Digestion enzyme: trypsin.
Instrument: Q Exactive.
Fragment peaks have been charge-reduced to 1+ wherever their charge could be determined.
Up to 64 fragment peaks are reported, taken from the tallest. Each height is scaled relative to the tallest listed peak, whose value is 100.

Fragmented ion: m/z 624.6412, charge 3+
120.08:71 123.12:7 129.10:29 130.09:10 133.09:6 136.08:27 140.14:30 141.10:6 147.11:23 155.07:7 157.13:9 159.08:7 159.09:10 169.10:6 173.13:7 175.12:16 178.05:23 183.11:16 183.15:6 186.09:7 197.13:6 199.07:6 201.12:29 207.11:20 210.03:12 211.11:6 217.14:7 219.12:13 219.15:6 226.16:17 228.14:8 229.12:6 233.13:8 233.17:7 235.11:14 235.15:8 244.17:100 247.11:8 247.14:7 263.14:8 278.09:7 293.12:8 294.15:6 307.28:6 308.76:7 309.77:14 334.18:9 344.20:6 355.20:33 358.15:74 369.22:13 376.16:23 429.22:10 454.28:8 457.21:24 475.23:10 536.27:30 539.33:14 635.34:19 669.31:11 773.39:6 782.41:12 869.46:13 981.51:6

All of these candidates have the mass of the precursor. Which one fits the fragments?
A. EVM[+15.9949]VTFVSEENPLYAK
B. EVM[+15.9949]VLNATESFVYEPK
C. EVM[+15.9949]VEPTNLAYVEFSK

B, sequence EVM[+15.9949]VLNATESFVYEPK. A count of matched b and y ions gives 4 for A, 9 for B and 4 for C.

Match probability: 99%
What each peak is:
- y1, 147.11
- y2, 244.17
- y4, 536.27
- y5, 635.34
- y6, 782.41
- b2, 229.12
- b3, 376.16
- b4, 475.23
- b7, 773.39
- y1-H2O, 129.10
- y1-NH3, 130.09
- y2-H2O, 226.16
- y3-H2O, 355.20
- b2-H2O, 211.11
- b3-H2O, 358.15
- b4-H2O, 457.21
- a2, 201.12
- int(NA), 186.09
- int(SF-CO), 207.11
- int(VM[+15.9949]-CO), 219.12
- int(FV-CO), 219.15
- int(LN), 228.14
- int(SF), 235.11
- int(VY-CO), 235.15
- int(VM[+15.9949]), 247.11
- int(FV), 247.14
- int(VY), 263.14
- int(YE), 293.12
- int(SFV), 334.18
- imm F, 120.08
- imm Y, 136.08